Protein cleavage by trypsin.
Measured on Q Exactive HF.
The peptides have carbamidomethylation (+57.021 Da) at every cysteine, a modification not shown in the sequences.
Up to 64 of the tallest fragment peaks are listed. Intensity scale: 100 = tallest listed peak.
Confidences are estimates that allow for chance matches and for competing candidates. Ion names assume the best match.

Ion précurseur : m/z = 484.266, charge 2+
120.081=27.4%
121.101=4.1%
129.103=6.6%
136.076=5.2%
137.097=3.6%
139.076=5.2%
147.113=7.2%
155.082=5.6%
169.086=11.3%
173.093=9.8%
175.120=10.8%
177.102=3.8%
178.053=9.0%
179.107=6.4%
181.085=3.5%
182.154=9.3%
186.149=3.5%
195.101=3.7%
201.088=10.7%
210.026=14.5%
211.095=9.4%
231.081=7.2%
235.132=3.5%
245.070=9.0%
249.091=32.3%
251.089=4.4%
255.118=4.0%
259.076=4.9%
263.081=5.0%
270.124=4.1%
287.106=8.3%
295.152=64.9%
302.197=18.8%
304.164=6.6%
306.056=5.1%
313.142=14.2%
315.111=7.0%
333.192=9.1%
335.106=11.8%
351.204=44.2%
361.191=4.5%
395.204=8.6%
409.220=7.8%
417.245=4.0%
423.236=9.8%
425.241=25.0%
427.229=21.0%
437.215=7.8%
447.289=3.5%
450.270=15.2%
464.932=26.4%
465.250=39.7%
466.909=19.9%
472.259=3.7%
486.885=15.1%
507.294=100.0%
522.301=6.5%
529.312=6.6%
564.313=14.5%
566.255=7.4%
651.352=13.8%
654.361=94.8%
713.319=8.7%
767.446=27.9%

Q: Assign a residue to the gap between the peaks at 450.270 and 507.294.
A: The two peaks differ by 57.024; this matches glycine (G), residue mass 57.021.

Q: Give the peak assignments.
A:
| m/z | ion |
|---|---|
| 147.113 | y1 |
| 351.204 | y3 |
| 450.270 | y4 |
| 507.294 | y5 |
| 654.361 | y6 |
| 767.446 | y7 |
| 201.088 | b2 |
| 129.103 | y1-H2O |
| 333.192 | y3-H2O |
| 173.093 | a2 |
| 304.164 | internal-FGV |
| 120.081 | immonium F |

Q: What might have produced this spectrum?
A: EALFGVGFK - 99%

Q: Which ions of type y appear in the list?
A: y1, y3, y4, y5, y6 and y7.

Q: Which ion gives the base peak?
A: m/z: 507.294 | Ion: y5 | Description: the last 5 residues (GVGFK), charge 1+